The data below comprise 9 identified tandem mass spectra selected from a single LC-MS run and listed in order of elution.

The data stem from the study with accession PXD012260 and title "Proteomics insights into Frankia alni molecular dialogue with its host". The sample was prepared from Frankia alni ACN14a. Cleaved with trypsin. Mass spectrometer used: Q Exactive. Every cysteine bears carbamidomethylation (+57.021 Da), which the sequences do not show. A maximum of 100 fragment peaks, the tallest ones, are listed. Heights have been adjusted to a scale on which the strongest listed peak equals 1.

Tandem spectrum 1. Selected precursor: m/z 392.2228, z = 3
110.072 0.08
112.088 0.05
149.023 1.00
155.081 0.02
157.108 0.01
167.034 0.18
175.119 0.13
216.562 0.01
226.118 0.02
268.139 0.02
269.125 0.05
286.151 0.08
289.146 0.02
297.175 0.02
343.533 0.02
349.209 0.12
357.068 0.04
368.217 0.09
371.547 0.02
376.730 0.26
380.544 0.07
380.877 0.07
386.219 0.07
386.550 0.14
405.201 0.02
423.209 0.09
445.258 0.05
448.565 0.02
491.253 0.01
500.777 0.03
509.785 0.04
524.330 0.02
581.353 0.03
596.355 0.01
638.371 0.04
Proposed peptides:
* ERHPGGPLRR (prob. 0.90)
Cleavages seen: 5 of 9
Assignments:
  175.119 y1
  376.730 y7^2+
  445.258 y8^2+
  297.175 y8^3+
  349.209 y9^3+
  286.151 b2
  423.209 b3
  289.146 b5^2+
  500.777 b9^2+
  157.108 y1-18
  524.330 y4-17
  581.353 y5-17
  638.371 y6-17
  368.217 y7-17^2+
  268.139 b2-18
  269.125 b2-17
  405.201 b3-18
  386.219 precursor-18^3+
  386.550 precursor-17^3+
  155.081 PG internal
  110.072 imm H
  112.088 imm R-17

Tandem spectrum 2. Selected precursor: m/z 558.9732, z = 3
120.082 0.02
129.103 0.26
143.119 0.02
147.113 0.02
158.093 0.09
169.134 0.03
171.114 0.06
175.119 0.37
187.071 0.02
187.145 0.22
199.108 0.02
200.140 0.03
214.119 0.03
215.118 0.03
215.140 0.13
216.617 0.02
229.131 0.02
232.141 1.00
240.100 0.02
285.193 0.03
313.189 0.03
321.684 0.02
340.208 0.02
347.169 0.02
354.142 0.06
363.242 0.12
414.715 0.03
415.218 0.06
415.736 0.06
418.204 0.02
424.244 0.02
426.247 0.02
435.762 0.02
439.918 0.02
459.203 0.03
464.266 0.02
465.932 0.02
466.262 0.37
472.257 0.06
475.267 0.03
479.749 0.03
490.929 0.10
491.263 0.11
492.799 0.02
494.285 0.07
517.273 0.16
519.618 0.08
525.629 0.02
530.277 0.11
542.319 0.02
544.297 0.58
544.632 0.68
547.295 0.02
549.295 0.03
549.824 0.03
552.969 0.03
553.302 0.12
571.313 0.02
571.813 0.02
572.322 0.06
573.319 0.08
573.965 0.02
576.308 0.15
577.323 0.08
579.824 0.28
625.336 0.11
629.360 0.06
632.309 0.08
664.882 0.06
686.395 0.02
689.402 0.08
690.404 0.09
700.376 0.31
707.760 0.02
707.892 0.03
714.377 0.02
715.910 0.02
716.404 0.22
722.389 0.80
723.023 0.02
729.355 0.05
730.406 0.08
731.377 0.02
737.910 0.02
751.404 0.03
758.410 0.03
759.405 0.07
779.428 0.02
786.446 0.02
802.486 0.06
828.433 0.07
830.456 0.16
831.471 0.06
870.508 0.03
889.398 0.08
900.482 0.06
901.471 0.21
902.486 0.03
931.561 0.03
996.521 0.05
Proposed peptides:
* TPARPRPAPVDVADGR (prob. 0.99)
Cleavages seen: 11 of 15
Assignments:
  175.119 y1
  232.141 y2
  347.169 y3
  418.204 y4
  517.273 y5
  632.309 y6
  731.377 y7
  828.433 y8
  414.715 y8^2+
  996.521 y10
  625.336 y12^2+
  199.108 b2
  426.247 b4
  340.208 b6^2+
  424.244 b8^2+
  579.824 b11^2+
  629.360 b12^2+
  664.882 b13^2+
  722.389 b14^2+
  158.093 y1-17
  215.118 y2-17
  830.456 b8-17
  415.736 b8-17^2+
  464.266 b9-17^2+
  571.313 b11-17^2+
  171.114 a2
  552.969 precursor-18^3+
  553.302 precursor-17^3+
  187.071 AD internal
  571.813 b11-17^2+ M+1

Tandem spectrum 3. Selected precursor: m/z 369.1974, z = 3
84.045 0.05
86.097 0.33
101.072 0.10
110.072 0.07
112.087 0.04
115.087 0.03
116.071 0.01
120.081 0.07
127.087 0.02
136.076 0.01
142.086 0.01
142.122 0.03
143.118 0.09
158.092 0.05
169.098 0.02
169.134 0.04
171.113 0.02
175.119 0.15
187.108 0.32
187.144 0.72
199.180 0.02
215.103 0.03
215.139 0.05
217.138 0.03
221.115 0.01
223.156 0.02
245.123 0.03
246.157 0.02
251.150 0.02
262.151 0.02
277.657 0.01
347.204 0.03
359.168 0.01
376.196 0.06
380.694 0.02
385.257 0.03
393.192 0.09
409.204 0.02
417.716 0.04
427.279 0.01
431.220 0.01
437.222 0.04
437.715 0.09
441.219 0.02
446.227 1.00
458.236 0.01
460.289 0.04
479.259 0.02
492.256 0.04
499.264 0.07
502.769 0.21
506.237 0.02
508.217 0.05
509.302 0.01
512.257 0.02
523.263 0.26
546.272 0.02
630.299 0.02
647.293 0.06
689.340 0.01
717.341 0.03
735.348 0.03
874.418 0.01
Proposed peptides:
* TLGGIRDMSR (prob. 0.99)
Cleavages seen: 7 of 9
Assignments:
  175.119 y1
  262.151 y2
  393.192 y3
  508.217 y4
  417.716 y7^2+
  446.227 y8^2+
  502.769 y9^2+
  215.139 b2
  158.092 y1-17
  245.123 y2-17
  647.293 y5-17
  380.694 y6-17^2+
  409.204 y7-17^2+
  874.418 y8-17
  437.222 y8-18^2+
  437.715 y8-17^2+
  187.144 a2
  143.118 LG-28 internal
  171.113 LG internal
  86.097 imm L/I
  112.087 imm R-17

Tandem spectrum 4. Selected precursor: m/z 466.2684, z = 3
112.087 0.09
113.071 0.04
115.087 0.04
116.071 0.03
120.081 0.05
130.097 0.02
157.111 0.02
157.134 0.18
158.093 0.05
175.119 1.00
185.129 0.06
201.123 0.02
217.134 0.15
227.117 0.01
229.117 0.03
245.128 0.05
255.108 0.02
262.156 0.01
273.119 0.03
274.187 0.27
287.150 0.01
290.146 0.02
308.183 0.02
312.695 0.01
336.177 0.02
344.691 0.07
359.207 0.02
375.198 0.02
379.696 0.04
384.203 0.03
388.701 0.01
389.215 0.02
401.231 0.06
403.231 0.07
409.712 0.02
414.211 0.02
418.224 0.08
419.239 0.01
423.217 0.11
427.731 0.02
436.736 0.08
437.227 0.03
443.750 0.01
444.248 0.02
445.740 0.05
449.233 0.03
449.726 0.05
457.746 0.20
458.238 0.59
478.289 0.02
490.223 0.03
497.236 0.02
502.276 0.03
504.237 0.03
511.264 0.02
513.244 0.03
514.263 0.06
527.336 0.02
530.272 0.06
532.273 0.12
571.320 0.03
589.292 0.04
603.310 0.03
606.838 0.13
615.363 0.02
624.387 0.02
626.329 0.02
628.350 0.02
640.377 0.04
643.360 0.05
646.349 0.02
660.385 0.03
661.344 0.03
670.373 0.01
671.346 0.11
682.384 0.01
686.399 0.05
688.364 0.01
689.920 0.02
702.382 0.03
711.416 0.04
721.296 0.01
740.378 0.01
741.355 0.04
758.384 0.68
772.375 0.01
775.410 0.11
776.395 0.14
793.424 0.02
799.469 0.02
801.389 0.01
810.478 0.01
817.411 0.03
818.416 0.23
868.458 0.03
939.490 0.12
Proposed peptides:
* ALAADRPTVLDVR (prob. 0.99)
Cleavages seen: 7 of 12
Assignments:
  175.119 y1
  274.187 y2
  389.215 y3
  799.469 y7
  478.289 y8^2+
  571.320 y10^2+
  606.838 y11^2+
  185.129 b2
  158.093 y1-17
  157.134 a2
  414.211 AADR internal
  112.087 imm R-17

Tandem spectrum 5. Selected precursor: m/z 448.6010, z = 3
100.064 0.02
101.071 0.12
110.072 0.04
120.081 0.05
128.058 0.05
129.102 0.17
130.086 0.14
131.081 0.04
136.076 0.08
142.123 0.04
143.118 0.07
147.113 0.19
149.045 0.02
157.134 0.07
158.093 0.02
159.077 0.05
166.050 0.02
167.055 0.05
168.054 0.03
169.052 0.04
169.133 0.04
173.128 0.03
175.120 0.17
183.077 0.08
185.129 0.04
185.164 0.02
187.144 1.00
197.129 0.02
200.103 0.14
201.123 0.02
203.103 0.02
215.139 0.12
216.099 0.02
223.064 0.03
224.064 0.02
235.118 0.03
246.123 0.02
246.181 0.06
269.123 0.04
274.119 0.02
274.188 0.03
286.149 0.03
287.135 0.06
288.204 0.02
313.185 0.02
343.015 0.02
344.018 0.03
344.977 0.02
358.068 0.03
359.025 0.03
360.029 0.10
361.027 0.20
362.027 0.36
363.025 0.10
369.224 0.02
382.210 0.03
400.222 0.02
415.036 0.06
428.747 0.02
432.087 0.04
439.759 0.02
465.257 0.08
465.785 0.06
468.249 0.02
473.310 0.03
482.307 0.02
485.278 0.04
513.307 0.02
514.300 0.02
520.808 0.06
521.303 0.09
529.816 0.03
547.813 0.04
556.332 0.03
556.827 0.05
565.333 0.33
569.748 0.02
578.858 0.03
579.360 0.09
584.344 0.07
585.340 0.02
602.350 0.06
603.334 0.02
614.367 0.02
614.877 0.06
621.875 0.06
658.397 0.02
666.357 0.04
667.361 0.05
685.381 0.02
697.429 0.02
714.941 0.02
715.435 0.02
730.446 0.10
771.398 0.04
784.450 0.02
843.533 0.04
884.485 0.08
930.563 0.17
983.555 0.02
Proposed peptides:
* TLAQSIKENLVK (prob. 0.99)
Cleavages seen: 10 of 11
Assignments:
  147.113 y1
  246.181 y2
  473.310 y4
  602.350 y5
  730.446 y6
  843.533 y7
  930.563 y8
  465.785 y8^2+
  529.816 y9^2+
  565.333 y10^2+
  621.875 y11^2+
  215.139 b2
  129.102 y1-18
  130.086 y1-17
  584.344 y5-18
  520.808 y9-18^2+
  521.303 y9-17^2+
  556.332 y10-18^2+
  197.129 b2-18
  187.144 a2
  157.134 LA-28 internal
  173.128 SI-28 internal
  185.129 LA internal
  200.103 AQ internal
  201.123 SI internal
  216.099 QS internal
  269.123 AQS-18 internal
  287.135 AQS internal
  313.185 LAQ internal
  400.222 LAQS internal
  101.071 imm Q

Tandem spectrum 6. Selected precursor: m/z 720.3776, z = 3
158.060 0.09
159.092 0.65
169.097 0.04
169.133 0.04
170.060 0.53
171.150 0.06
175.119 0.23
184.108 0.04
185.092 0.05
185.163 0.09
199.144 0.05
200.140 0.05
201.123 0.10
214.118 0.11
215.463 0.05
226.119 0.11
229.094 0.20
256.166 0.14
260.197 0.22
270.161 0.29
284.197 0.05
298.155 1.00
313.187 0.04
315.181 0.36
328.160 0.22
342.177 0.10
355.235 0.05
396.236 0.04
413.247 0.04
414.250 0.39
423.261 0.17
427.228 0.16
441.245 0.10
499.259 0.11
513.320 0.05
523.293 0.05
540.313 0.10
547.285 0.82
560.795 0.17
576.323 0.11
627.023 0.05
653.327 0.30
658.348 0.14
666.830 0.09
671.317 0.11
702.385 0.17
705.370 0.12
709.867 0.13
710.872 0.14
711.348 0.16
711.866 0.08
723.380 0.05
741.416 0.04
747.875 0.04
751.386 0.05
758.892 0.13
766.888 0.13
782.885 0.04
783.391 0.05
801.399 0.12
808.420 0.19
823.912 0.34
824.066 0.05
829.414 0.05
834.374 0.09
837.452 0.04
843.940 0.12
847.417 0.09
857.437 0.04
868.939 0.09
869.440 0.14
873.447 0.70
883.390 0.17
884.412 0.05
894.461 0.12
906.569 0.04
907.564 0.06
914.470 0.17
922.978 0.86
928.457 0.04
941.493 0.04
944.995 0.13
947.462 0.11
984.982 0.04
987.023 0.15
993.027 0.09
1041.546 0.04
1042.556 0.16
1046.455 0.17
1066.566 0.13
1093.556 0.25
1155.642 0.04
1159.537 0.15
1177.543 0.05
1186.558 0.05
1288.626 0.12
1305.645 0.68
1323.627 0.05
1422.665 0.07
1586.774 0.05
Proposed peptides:
* WKVVNNIPDARDQAEYLK (prob. 0.99)
Cleavages seen: 10 of 17
Assignments:
  260.197 y2
  423.261 y3
  1093.556 y9
  547.285 y9^2+
  1305.645 y11
  653.327 y11^2+
  709.867 y12^2+
  766.888 y13^2+
  823.912 y14^2+
  873.447 y15^2+
  922.978 y16^2+
  987.023 y17^2+
  658.348 y17^3+
  315.181 b2
  414.250 b3
  513.320 b4
  1066.566 b9
  868.939 b15^2+
  1288.626 y11-17
  914.470 y16-17^2+
  298.155 b2-17
  396.236 b3-18
  837.452 b7-17
  560.795 b10-17^2+
  171.150 VV-28 internal
  199.144 VV internal
  214.118 VN internal
  229.094 NN internal
  313.187 VVN internal
  328.160 VNN internal
  342.177 NNI internal
  427.228 VVNN internal
  441.245 VNNI internal
  159.092 imm W
  869.440 b15^2+ M+1

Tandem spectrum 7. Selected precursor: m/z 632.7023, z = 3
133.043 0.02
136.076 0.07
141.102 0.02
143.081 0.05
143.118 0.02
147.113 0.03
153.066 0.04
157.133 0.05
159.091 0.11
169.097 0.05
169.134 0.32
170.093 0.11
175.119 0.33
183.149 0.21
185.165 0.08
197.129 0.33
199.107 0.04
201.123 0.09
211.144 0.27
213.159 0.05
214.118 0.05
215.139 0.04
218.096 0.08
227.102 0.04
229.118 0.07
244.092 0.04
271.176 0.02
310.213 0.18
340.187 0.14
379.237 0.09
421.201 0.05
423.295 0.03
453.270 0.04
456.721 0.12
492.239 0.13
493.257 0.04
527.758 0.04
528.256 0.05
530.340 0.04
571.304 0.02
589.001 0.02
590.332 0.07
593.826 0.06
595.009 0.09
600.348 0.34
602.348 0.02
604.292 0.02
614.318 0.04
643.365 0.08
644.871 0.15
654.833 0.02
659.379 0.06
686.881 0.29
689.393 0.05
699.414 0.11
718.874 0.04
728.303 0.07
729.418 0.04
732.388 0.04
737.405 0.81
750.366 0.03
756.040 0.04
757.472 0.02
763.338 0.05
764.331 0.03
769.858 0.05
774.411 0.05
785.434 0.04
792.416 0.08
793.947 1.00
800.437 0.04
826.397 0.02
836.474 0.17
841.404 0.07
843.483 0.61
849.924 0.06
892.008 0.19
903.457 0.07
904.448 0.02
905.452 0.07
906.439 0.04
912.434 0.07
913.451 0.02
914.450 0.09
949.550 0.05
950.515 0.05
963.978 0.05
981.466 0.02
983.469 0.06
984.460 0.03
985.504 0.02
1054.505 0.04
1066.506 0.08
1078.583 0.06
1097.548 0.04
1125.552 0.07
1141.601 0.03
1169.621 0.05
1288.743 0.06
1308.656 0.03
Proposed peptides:
* LPVITSVSNLDREALIR (prob. 0.99)
Cleavages seen: 9 of 16
Assignments:
  175.119 y1
  757.472 y6
  379.237 y6^2+
  593.826 y10^2+
  643.365 y11^2+
  686.881 y12^2+
  737.405 y13^2+
  793.947 y14^2+
  843.483 y15^2+
  892.008 y16^2+
  595.009 y16^3+
  211.144 b2
  310.213 b3
  423.295 b4
  271.176 y2-17
  1169.621 y10-17
  785.434 y14-17^2+
  183.149 a2
  169.134 PV-28 internal
  185.165 VI-28 internal
  197.129 PV internal
  201.123 LD-28 internal
  213.159 VI internal
  215.139 IT internal
  229.118 LD internal

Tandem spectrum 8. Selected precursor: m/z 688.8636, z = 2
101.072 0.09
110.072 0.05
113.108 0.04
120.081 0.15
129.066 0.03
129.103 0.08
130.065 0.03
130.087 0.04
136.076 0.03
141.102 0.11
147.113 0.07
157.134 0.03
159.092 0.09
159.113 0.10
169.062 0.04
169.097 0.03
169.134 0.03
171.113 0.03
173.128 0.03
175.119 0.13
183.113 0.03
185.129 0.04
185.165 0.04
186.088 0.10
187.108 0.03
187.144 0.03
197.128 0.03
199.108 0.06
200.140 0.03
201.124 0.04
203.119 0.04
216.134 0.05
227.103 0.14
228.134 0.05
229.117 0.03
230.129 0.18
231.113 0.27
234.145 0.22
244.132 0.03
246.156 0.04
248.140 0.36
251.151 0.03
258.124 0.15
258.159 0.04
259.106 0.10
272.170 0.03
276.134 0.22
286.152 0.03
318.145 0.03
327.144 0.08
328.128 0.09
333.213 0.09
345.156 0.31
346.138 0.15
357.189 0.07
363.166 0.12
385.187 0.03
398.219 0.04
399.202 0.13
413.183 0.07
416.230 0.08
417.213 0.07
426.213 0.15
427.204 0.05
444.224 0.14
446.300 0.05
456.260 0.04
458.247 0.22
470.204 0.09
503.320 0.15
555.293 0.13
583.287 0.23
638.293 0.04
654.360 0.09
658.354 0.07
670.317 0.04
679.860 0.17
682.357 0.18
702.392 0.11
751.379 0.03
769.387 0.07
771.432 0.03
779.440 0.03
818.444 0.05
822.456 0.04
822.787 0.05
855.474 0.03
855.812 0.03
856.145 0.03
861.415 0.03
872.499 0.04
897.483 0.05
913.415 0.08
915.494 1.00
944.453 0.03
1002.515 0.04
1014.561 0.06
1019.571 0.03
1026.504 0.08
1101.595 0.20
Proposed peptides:
* QFSVPEWGLVSK (prob. 0.99)
Cleavages seen: 9 of 11
Assignments:
  147.113 y1
  234.145 y2
  333.213 y3
  446.300 y4
  503.320 y5
  818.444 y7
  915.494 y8
  458.247 y8^2+
  1014.561 y9
  1101.595 y10
  276.134 b2
  363.166 b3
  129.103 y1-18
  130.087 y1-17
  216.134 y2-18
  897.483 y8-18
  258.124 b2-18
  259.106 b2-17
  345.156 b3-18
  346.138 b3-17
  444.224 b4-18
  670.317 b6-18
  913.415 b8-18
  1026.504 b9-18
  101.072 a1
  248.140 a2
  679.860 precursor-18^2+
  159.113 SV-28 internal
  169.097 SV-18 internal
  169.134 VP-28 internal
  171.113 GL internal
  187.108 SV internal
  197.128 VP internal
  199.108 PE-28 internal
  227.103 PE internal
  357.189 WGL internal
  413.183 PEW internal
  456.260 WGLV internal
  470.204 PEWG internal
  583.287 PEWGL internal
  682.357 PEWGLV internal
  120.081 imm F
  159.092 imm W

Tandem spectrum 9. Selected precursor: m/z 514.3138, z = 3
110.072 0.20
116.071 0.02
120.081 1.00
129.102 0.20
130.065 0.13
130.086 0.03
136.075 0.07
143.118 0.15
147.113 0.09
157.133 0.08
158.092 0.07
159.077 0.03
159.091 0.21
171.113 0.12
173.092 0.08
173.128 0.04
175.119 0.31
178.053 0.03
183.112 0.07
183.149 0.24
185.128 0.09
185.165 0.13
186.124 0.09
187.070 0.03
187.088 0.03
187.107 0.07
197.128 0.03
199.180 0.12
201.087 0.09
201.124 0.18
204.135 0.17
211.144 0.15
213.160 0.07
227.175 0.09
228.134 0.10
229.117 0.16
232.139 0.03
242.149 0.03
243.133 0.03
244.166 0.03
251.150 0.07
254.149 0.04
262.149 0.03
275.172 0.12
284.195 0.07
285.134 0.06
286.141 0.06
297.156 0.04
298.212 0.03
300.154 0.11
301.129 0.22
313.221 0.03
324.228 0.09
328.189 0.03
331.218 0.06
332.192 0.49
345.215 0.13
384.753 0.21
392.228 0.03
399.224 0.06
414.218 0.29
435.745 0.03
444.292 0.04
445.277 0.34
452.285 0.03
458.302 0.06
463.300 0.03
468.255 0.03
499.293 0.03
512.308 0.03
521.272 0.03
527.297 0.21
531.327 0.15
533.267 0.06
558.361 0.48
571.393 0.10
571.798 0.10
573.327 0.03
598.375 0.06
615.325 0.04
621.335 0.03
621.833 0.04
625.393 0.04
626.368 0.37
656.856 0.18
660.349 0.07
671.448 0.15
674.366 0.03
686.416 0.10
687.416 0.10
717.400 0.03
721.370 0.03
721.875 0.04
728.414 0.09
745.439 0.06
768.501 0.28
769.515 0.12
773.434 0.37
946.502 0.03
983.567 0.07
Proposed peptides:
* YHLLVFPLLLGAGK (prob. 0.99)
Cleavages seen: 12 of 13
Assignments:
  147.113 y1
  204.135 y2
  275.172 y3
  332.192 y4
  445.277 y5
  558.361 y6
  671.448 y7
  768.501 y8
  384.753 y8^2+
  301.129 b2
  414.218 b3
  527.297 b4
  626.368 b5
  773.434 b6
  435.745 b7^2+
  983.567 b8
  129.102 y1-18
  130.086 y1-17
  186.124 y2-18
  187.107 y2-17
  598.375 a5
  745.439 a6
  143.118 LG-28 internal
  171.113 LG internal
  183.149 PL-28 internal
  199.180 LL-28 internal
  211.144 PL internal
  227.175 LL internal
  242.149 LGA internal
  251.150 HL internal
  284.195 LLG internal
  324.228 PLL internal
  463.300 HLLV internal
  110.072 imm H
  120.081 imm F
  136.075 imm Y
Apparently also in the isolation window: VLDAVVTAGWSVLGR (3+, m/z 514.96): y1 175.119, b2 213.160, y2 232.139, b3 328.189, b4 399.224, y4 444.292, y5 531.327, y6 717.400